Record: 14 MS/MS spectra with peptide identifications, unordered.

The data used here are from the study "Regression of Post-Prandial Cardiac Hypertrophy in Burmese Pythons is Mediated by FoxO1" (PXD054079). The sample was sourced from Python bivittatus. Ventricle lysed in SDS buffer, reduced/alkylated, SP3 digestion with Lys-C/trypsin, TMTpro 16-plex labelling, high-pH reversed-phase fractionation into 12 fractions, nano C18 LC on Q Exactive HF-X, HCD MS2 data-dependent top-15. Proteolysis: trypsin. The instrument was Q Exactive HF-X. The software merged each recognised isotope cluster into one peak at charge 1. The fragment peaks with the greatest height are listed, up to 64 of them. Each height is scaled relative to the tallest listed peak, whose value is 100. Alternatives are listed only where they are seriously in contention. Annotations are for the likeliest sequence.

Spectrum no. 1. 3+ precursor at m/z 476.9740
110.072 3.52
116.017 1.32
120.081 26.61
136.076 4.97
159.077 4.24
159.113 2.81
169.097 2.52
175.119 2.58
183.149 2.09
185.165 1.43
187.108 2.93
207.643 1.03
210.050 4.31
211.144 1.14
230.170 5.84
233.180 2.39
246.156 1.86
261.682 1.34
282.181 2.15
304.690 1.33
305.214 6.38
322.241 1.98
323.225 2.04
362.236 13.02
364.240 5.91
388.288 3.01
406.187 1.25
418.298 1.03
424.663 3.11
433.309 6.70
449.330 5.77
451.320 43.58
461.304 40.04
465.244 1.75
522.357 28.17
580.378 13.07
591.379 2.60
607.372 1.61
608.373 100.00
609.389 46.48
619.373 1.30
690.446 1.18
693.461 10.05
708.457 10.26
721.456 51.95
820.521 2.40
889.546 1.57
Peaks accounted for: 120.081 Imm-F | 159.077 internal SA | 159.113 internal VS-CO | 169.097 internal VS-H2O | 187.108 internal VS | 261.682 y2++ | 305.214 tag ion | 362.236 b1 | 433.309 a2 | 451.320 y1 | 461.304 b2 | 522.357 y2 | 580.378 a3 | 591.379 y3-H2O | 608.373 b3 | 609.389 y3 | 690.446 y4-H2O | 693.461 a4 | 708.457 y4 | 721.456 b4 | 820.521 b5 | 889.546 b6-H2O
Proposed peptides:
1. (+304.21)-GVFIVSAK(+304.21) (prob. 99%)
Molecular formula: C55[13C]14H115N11[15N]4O16
Calculated monoisotopic mass: 1427.8997 Da
Explained intensity: 87%
Backbone bonds with an ion: 7 of 7
Source protein: 3-ketoacyl-CoA thiolase, mitochondrial (ACAA2, A0A9F2QY39)
Order taken from the database: none

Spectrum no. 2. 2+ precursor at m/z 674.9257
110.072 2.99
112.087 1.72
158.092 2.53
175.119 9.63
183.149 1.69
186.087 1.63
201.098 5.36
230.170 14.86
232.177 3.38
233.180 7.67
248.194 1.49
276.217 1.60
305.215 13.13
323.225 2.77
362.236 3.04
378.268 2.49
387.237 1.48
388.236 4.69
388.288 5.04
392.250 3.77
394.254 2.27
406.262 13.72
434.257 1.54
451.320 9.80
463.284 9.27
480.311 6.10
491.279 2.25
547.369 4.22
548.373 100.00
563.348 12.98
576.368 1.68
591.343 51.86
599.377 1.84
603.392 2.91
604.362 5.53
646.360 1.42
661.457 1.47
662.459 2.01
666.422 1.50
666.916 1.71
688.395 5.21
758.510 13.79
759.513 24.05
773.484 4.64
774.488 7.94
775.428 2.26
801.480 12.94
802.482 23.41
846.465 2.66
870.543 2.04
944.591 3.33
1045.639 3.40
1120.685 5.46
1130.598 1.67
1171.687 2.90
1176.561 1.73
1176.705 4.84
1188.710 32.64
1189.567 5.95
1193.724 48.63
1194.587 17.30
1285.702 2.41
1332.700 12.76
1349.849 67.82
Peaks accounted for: 305.215 tag ion | 378.268 a1 | 406.262 b1 | 451.320 y1 | 463.284 b2 | 548.373 y2 | 563.348 a3 | 591.343 b3 | 661.457 y3 | 688.395 b4 | 758.510 y4 | 773.484 a5 | 801.480 b5
Proposed peptides:
1. (+304.21)-TGQPLPK(+304.21) (prob. 99%)
Molecular formula: C49[13C]14H107N11[15N]4O16
Calculated monoisotopic mass: 1347.8371 Da
Explained intensity: 40%
Backbone bonds with an ion: 6 of 6
Source protein: Mitochondrial intermediate peptidase (MIPEP, A0A9F5IXN7)
Order taken from the database: none

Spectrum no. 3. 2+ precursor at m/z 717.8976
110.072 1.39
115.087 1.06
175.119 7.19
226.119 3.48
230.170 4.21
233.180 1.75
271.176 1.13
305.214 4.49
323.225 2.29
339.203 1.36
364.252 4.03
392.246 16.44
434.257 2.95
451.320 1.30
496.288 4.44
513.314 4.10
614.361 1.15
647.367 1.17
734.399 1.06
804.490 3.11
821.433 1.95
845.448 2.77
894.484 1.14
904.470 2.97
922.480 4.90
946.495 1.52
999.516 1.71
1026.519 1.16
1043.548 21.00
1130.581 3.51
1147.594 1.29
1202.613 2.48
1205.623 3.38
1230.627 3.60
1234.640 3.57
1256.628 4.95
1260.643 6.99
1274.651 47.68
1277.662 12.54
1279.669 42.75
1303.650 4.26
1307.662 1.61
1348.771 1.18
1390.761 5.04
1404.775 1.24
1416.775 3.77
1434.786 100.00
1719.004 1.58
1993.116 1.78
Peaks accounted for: 175.119 y1 | 271.176 y2-NH3 | 305.214 tag ion | 339.203 internal PQL | 364.252 a1 | 392.246 b1 | 496.288 y4-NH3 | 513.314 y4 | 614.361 y5 | 647.367 b4 | 734.399 b5 | 821.433 b6 | 845.448 y8 | 894.484 a7 | 904.470 b7-H2O | 922.480 b7 | 946.495 y9 | 1026.519 y10-NH3 | 1043.548 y10 | 1147.594 b9 | 1434.786 p
Proposed peptides:
1. (+304.21)-SPTGSSTPQLR (prob. 99%)
Molecular formula: C54[13C]7H104N16[15N]2O21
Calculated monoisotopic mass: 1433.7799 Da
Explained intensity: 51%
Backbone bonds with an ion: 9 of 10
Source protein: Microtubule-actin cross-linking factor 1 isoform X1 (MACF1, A0A9F2QZF6)
Order taken from the database: P8-Q9

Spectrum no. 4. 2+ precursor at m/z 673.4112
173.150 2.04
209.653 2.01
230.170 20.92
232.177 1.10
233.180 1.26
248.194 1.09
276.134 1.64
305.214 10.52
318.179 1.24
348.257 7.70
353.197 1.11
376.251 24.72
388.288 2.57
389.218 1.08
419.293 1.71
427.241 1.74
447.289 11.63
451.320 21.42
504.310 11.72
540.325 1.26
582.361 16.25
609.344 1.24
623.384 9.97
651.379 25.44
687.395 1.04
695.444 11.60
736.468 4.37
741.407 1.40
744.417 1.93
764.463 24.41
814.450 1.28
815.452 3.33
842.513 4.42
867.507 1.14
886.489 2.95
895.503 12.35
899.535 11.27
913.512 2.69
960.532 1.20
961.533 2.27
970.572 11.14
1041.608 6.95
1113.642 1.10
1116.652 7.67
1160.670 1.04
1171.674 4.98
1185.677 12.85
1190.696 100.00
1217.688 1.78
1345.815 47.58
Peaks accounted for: 276.134 internal AGF | 305.214 tag ion | 318.179 internal GFL | 348.257 a1 | 376.251 b1 | 389.218 internal AGFL | 419.293 a2 | 447.289 b2 | 451.320 y1 | 504.310 b3 | 582.361 y2 | 623.384 a4 | 651.379 b4 | 695.444 y3 | 736.468 a5 | 764.463 b5 | 842.513 y4 | 867.507 a6 | 895.503 b6 | 899.535 y5 | 970.572 y6 | 1345.815 p
Proposed peptides:
1. (+304.21)-AAGFLMK(+304.21) (prob. 99%)
Molecular formula: C50[13C]14H106N10[15N]4O14S
Calculated monoisotopic mass: 1344.8085 Da
Explained intensity: 59%
Backbone bonds with an ion: 6 of 6
Source protein: Phosphoglycerate kinase (PGK1, A0A9F2N9F4)
Order taken from the database: none

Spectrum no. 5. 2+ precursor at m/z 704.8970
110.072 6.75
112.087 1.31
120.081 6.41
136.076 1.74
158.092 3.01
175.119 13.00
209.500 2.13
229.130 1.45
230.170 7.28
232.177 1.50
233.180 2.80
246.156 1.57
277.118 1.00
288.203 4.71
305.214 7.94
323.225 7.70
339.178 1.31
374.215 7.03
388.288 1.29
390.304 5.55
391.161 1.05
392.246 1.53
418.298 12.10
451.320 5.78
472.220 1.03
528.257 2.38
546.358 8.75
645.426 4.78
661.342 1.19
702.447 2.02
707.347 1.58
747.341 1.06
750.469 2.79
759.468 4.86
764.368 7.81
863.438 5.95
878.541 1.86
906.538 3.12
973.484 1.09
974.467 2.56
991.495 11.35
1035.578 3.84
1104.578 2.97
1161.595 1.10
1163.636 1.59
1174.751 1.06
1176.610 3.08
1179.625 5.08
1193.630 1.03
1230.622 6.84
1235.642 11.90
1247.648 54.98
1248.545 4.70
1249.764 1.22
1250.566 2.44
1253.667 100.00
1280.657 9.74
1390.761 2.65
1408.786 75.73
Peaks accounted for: 112.087 Imm-R-NH3 | 120.081 Imm-F | 158.092 y1-NH3 | 175.119 y1 | 229.130 y2-NH3 | 246.156 y2 | 305.214 tag ion | 374.215 y3 | 390.304 a1 | 391.161 internal GGFE | 418.298 b1 | 546.358 b2 | 645.426 b3 | 702.447 b4 | 707.347 y6 | 747.341 y7-NH3 | 759.468 b5 | 764.368 y7 | 863.438 y8 | 878.541 a6 | 906.538 b6 | 973.484 y9-H2O | 974.467 y9-NH3 | 991.495 y9 | 1035.578 b7 | 1163.636 b8 | 1408.786 p
Proposed peptides:
1. (+304.21)-LQVGGFEQAR (prob. 99%)
Molecular formula: C56[13C]7H102N16[15N]2O18
Calculated monoisotopic mass: 1407.7795 Da
Explained intensity: 43%
Backbone bonds with an ion: 9 of 9
Source protein: Mitochondrial thiamine pyrophosphate carrier (SLC25A19, A0A9F2R2L8)
Order taken from the database: none

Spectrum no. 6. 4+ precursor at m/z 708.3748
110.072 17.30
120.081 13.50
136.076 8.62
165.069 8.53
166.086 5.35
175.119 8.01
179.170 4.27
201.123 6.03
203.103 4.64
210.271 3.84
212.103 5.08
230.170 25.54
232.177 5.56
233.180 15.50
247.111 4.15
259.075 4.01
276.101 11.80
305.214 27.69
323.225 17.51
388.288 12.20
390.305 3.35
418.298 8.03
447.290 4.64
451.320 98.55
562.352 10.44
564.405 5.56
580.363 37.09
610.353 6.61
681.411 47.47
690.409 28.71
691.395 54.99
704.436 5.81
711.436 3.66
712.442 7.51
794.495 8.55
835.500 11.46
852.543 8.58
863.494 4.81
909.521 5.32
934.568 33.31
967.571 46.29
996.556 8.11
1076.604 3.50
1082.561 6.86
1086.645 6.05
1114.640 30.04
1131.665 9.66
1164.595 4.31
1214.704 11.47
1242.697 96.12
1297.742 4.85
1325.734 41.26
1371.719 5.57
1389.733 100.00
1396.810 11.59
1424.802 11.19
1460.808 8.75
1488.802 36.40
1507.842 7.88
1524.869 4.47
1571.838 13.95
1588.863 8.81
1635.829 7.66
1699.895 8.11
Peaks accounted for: 120.081 Imm-F | 247.111 internal M(+15.99)V | 276.101 internal QM(+15.99) | 305.214 tag ion | 451.320 y1 | 562.352 y2-H2O | 580.363 y2 | 681.411 y3 | 794.495 y4 | 852.543 b2 | 909.521 y5 | 967.571 b3 | 996.556 y6 | 1086.645 a4 | 1114.640 b4 | 1214.704 a5 | 1242.697 b5 | 1325.734 b6-CH4SO | 1371.719 b6-H2O | 1389.733 b6 | 1424.802 b7-CH4SO | 1460.808 a7 | 1488.802 b7 | 1571.838 b8-CH4SO | 1635.829 b8 | 1699.895 b9-CH4SO
Proposed peptides:
1. (+304.21)-K(+304.21)DDFQM(+15.99)VM(+15.99)QASDITEK(+304.21) (prob. 99%)
Molecular formula: C103[13C]21H203N23[15N]6O40S2
Calculated monoisotopic mass: 2829.4710 Da
Explained intensity: 64%
Backbone bonds with an ion: 13 of 15
Source protein: Titin (TTN, A0A9F5I8Y1)
Order taken from the database: K1-D2, Q9-A10

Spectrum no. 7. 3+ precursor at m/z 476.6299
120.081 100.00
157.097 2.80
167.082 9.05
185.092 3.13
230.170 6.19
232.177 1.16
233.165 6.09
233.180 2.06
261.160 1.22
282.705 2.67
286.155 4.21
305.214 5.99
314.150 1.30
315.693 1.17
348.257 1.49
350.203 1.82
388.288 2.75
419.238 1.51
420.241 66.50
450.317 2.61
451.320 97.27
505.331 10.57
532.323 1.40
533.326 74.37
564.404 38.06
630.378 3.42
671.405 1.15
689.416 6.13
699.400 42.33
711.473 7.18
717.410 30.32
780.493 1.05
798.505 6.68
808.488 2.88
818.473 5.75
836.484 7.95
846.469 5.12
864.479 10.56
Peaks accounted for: 120.081 Imm-F | 157.097 internal PS-CO | 167.082 internal PS-H2O | 185.092 internal PS | 233.165 internal FL-CO | 261.160 internal FL | 282.705 y2++ | 305.214 tag ion | 420.241 b1 | 451.320 y1 | 505.331 a2 | 533.326 b2 | 564.404 y2 | 630.378 b3 | 689.416 a4 | 699.400 b4-H2O | 711.473 y3 | 717.410 b4 | 780.493 y4-H2O | 798.505 y4 | 836.484 a5 | 846.469 b5-H2O | 864.479 b5
Proposed peptides:
1. (+304.21)-DIPSFLK(+304.21) (prob. 99%)
Molecular formula: C55[13C]14H112N10[15N]4O17
Calculated monoisotopic mass: 1426.8681 Da
Explained intensity: 93%
Backbone bonds with an ion: 6 of 6
Source protein: Titin (TTN, A0A9F5I8Y1)
Order taken from the database: none

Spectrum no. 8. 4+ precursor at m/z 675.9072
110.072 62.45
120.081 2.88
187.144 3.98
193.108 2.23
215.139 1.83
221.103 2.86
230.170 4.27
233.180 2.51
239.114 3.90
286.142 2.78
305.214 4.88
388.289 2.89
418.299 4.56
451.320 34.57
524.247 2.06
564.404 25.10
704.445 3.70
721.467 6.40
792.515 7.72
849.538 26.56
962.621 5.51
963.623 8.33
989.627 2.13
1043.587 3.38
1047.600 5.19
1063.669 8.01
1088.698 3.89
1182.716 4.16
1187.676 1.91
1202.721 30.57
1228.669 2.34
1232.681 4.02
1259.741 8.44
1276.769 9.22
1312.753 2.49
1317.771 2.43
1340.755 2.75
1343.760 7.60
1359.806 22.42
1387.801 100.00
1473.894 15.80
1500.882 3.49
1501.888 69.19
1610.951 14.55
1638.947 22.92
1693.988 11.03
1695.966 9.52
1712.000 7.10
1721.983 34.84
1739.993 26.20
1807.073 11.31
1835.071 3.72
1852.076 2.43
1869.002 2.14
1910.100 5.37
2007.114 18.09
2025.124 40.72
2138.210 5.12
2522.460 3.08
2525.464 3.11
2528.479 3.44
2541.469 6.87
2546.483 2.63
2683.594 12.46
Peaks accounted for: 110.072 Imm-H | 120.081 Imm-F | 187.144 internal TL-CO | 215.139 internal TL | 221.103 internal HT-H2O | 239.114 internal HT | 286.142 internal AVD | 305.214 tag ion | 418.299 b1 | 451.320 y1 | 564.404 y2 | 704.445 b3-NH3 | 721.467 b3 | 792.515 y4 | 849.538 y5 | 962.621 y6 | 1063.669 y7 | 1182.716 y8-H2O | 1202.721 b8 | 1259.741 b9 | 1359.806 a10 | 1387.801 b10 | 1500.882 b11 | 1695.966 y13-NH3 | 1852.076 b14 | 2007.114 b16-NH3
Proposed peptides:
1. (+304.21)-LFRPVAVDGQLHTLGDLLK(+304.21) (prob. 99%)
Molecular formula: C112[13C]14H208N28[15N]4O32
Calculated monoisotopic mass: 2699.5984 Da
Explained intensity: 52%
Backbone bonds with an ion: 12 of 18
Source protein: Autophagy protein 5 (ATG5, A0A9F2N7P3)
Order taken from the database: F2-R3, P4-D8, D16-L17

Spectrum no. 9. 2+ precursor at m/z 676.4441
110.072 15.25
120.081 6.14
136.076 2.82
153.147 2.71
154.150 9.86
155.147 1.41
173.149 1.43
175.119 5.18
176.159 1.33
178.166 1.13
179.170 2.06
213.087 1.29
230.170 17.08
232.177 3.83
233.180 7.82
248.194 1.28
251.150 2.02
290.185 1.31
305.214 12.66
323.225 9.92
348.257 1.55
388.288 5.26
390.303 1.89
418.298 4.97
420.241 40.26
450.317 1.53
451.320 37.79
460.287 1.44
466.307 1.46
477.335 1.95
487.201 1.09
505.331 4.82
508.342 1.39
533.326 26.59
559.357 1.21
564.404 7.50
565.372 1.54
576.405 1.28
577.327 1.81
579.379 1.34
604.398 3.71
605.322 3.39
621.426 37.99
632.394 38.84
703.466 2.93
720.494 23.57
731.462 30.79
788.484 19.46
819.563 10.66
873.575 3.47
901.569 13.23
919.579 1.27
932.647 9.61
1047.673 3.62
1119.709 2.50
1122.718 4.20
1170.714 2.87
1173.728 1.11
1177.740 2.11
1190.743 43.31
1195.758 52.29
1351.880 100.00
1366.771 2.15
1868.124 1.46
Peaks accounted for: 305.214 tag ion | 420.241 b1 | 451.320 y1 | 505.331 a2 | 533.326 b2 | 564.404 y2 | 604.398 a3 | 621.426 y3 | 632.394 b3 | 703.466 y4-NH3 | 720.494 y4 | 731.462 b4 | 788.484 b5 | 819.563 y5 | 873.575 a6 | 901.569 b6 | 932.647 y6 | 1351.880 p
Proposed peptides:
1. (+304.21)-DIVVGIK(+304.21) (prob. 95%)
Molecular formula: C50[13C]14H112N10[15N]4O16
Calculated monoisotopic mass: 1350.8732 Da
Explained intensity: 63%
Backbone bonds with an ion: 6 of 6
Source protein: Fructose-bisphosphate aldolase (ALDOC, A0A9F2RCU9)
Order taken from the database: none

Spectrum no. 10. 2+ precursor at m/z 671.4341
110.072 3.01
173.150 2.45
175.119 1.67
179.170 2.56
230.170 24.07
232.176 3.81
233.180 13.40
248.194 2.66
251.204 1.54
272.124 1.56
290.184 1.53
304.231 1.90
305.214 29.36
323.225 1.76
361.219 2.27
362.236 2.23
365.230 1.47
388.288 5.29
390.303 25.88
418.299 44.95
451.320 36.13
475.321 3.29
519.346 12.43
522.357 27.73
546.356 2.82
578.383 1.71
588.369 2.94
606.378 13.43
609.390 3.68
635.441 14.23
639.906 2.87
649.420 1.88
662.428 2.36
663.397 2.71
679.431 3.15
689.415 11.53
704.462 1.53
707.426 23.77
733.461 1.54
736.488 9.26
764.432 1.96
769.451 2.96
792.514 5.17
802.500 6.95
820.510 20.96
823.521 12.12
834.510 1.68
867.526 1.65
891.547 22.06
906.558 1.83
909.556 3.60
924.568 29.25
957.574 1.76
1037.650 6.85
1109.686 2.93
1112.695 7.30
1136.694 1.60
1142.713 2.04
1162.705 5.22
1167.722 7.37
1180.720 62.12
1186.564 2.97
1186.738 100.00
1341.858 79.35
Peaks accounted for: 305.214 tag ion | 390.303 a1 | 418.299 b1 | 451.320 y1 | 519.346 b2 | 522.357 y2 | 578.383 a3 | 588.369 b3-H2O | 606.378 b3 | 635.441 y3 | 662.428 p-H2O++ | 679.431 a4 | 689.415 b4-H2O | 707.426 b4 | 736.488 y4 | 792.514 a5 | 802.500 b5-H2O | 820.510 b5 | 823.521 y5 | 891.547 b6 | 906.558 y6-H2O | 924.568 y6 | 1341.858 p
Proposed peptides:
1. (+304.21)-ITSTLAK(+304.21) (prob. 95%)
Molecular formula: C48[13C]14H110N10[15N]4O17
Calculated monoisotopic mass: 1340.8524 Da
Explained intensity: 59%
Backbone bonds with an ion: 6 of 6
Source protein: Protein transport protein Sec31A (SEC31A, A0A9F5MZR7)
Order taken from the database: none

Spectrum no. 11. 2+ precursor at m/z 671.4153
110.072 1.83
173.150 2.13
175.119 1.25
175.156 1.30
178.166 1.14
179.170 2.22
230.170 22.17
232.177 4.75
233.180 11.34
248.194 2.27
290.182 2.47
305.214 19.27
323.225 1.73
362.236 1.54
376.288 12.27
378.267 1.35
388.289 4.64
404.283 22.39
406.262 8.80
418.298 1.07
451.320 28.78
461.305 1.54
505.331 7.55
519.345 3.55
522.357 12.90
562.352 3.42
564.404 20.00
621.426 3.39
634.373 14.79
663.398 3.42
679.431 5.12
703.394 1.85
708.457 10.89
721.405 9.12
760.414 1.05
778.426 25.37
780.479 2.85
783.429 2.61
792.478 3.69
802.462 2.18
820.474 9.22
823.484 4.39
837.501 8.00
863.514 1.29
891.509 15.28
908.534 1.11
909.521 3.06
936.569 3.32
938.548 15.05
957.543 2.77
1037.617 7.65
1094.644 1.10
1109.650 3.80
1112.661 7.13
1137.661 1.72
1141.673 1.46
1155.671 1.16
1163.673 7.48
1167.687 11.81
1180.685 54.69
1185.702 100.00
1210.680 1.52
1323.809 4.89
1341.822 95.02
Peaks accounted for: 305.214 tag ion | 376.288 a1 | 404.283 b1 | 451.320 y1 | 505.331 b2 | 562.352 b3 | 564.404 y2 | 663.398 b4 | 679.431 y3 | 760.414 b5-H2O | 778.426 b5 | 780.479 y4 | 820.474 y5-NH3 | 837.501 y5 | 863.514 a6 | 891.509 b6 | 938.548 y6 | 1341.822 p
Proposed peptides:
1. (+304.21)-VTGTDLK(+304.21) (prob. 90%)
Molecular formula: C47[13C]14H106N10[15N]4O18
Calculated monoisotopic mass: 1340.8161 Da
Explained intensity: 45%
Backbone bonds with an ion: 6 of 6
Source protein: Titin (TTN, A0A9F5I8Y1)
Order taken from the database: none

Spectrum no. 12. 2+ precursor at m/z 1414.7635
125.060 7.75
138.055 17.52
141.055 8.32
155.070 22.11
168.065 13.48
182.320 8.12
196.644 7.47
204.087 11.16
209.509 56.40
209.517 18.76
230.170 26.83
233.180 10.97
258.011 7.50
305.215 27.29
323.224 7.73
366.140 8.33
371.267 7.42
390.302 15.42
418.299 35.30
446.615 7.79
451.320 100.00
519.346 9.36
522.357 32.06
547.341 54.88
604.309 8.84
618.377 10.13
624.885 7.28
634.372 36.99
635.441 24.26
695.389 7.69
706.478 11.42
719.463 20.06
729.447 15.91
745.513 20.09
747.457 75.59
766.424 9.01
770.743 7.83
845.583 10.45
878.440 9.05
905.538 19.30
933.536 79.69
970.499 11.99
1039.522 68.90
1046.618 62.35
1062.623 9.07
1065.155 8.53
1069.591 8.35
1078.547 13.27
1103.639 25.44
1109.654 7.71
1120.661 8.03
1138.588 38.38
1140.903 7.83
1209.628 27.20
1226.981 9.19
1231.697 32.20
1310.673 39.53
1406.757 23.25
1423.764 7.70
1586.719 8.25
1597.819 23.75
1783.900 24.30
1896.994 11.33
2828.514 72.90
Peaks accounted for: 305.215 tag ion | 390.302 a1 | 418.299 b1 | 451.320 y1 | 519.346 a2 | 547.341 b2 | 695.389 y3 | 766.424 y4 | 1406.757 y11-NH3 | 2828.514 p
Proposed peptides:
1. (+304.21)-IEVNM(+15.99)GEAQIISSAVLSAEDK(+304.21) (prob. 90%)
Molecular formula: C109[13C]14H208N26[15N]4O42S
Calculated monoisotopic mass: 2827.5134 Da
Explained intensity: 25%
Backbone bonds with an ion: 5 of 20
Source protein: FRAS1-related extracellular matrix protein 1 (FREM1, A0A9F5IXC5)
Order taken from the database: V3-S17, E19-D20

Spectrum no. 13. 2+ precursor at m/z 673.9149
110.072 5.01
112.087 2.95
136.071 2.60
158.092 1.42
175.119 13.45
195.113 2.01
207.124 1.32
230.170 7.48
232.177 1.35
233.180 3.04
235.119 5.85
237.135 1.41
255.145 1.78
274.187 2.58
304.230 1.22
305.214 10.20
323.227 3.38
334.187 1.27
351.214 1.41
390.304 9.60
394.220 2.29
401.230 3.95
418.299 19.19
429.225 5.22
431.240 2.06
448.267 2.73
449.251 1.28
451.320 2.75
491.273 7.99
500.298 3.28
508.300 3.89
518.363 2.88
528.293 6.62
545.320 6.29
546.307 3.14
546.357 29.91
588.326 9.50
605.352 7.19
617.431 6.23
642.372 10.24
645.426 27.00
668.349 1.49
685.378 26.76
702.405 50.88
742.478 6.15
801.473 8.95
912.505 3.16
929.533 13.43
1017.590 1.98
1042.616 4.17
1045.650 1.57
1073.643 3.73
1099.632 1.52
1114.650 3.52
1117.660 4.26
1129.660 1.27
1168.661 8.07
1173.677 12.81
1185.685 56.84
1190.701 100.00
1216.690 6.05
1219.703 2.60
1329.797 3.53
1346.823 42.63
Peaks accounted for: 110.072 Imm-H | 112.087 Imm-R-NH3 | 158.092 y1-NH3 | 175.119 y1 | 195.113 internal PP | 207.124 internal PH-CO | 235.119 internal PH | 237.135 internal HV | 274.187 y2 | 305.214 tag ion | 334.187 internal PHV | 390.304 a1 | 394.220 y3-NH3 | 418.299 b1 | 429.225 internal PPPH | 431.240 internal PPHV | 491.273 y4-NH3 | 508.300 y4 | 518.363 a2 | 528.293 internal PPPHV | 546.357 b2 | 588.326 y5-NH3 | 605.352 y5 | 617.431 a3 | 645.426 b3 | 685.378 y6-NH3 | 702.405 y6 | 742.478 b4 | 801.473 y7 | 912.505 y8-NH3 | 929.533 y8 | 1045.650 a7 | 1073.643 b7 | 1346.823 p
Proposed peptides:
1. (+304.21)-LQVPPPHVR (prob. 98%)
Molecular formula: C56[13C]7H104N16[15N]2O14
Calculated monoisotopic mass: 1345.8155 Da
Explained intensity: 57%
Backbone bonds with an ion: 7 of 8
Source protein: Myotilin isoform X1 (MYOT, A0A9F2NW81)
Order taken from the database: P6-H7

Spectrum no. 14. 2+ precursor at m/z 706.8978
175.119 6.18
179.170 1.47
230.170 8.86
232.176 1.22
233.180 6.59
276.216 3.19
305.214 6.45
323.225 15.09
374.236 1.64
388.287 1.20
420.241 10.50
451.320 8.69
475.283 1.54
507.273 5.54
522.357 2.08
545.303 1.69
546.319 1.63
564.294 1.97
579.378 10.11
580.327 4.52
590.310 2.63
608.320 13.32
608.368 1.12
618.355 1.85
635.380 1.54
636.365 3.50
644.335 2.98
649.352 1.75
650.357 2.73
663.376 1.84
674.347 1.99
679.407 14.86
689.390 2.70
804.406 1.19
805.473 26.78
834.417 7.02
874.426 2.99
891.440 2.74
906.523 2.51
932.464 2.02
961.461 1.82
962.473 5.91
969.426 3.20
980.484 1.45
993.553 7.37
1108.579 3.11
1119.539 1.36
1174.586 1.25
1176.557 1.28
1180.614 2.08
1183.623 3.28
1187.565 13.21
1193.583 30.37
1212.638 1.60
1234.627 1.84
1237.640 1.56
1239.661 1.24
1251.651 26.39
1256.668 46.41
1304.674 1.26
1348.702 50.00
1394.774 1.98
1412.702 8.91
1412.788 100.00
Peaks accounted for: 305.214 tag ion | 420.241 b1 | 451.320 y1 | 507.273 b2 | 522.357 y2 | 579.378 y3 | 580.327 a3 | 590.310 b3-H2O | 608.320 b3 | 805.473 y5 | 834.417 b5 | 891.440 b6 | 906.523 y6 | 962.473 b7 | 993.553 y7 | 1412.788 p
Proposed peptides:
1. (+304.21)-DSTPEGAK(+304.21) (prob. 90%)
Molecular formula: C48[13C]14H103N11[15N]4O21
Calculated monoisotopic mass: 1411.7804 Da
Explained intensity: 42%
Backbone bonds with an ion: 6 of 7
Source protein: RNA transcription, translation and transport factor protein (RTRAF, A0A9F2WEH4)
Order taken from the database: P4-E5